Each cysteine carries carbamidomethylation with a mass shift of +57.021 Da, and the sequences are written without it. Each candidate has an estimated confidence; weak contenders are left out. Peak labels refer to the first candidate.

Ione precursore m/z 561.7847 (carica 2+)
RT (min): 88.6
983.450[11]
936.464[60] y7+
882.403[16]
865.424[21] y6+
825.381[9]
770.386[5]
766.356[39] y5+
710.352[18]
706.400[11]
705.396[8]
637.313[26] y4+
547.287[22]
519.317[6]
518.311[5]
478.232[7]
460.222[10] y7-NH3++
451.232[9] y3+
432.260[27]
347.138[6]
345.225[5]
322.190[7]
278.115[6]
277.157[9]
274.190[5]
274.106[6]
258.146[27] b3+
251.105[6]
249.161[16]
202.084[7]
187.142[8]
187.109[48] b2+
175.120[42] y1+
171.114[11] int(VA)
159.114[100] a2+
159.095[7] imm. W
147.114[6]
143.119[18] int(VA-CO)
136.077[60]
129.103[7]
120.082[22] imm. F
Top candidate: SVAVEWFER
Certainty: very high
Mods: none | Chemical formula: C52H75N13O15 | Theoretical neutral mass: 1121.5506 Da | Error: +3.8 ppm | Matched intensity: 60% | Order taken from the database: S1-V2, F7-E8

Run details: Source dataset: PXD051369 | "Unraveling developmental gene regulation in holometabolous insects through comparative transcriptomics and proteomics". The material is from Bombyx mori. Sample conditions: material: whole animal; time: egg, freshly laid (white); stage: egg. Proteins were proteolysed with trypsin. Fragment spectra were generated by HCD and measured on Orbitrap Exploris 480.